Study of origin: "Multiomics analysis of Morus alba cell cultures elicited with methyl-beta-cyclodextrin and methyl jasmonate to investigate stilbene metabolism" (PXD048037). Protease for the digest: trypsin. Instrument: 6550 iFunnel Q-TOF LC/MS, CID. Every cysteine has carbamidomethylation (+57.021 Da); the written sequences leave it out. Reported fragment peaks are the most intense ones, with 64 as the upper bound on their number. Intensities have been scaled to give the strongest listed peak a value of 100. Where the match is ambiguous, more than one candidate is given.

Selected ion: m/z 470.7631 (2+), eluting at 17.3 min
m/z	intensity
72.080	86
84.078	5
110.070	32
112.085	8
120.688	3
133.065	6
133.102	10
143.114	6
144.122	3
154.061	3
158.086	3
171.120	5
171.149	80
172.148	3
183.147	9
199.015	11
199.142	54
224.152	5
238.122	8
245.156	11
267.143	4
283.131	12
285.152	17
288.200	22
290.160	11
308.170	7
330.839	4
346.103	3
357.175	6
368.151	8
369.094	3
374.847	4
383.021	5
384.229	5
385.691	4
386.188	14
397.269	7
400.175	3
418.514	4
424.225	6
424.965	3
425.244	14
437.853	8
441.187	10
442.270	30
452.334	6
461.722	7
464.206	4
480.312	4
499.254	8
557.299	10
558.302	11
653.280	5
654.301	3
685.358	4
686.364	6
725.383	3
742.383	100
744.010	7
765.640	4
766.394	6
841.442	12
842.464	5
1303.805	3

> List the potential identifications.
{"VVGQDPAVR": "98%"}

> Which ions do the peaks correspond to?
  72.080 V immonium
  112.085 R-NH3 immonium
  171.149 a2
  199.142 b2
  285.152 VGQ internal
  384.229 b4
  425.244 y4-NH3
  442.270 y4
  499.254 b5
  557.299 y5
  685.358 y6
  742.383 y7
  766.394 b8
  841.442 y8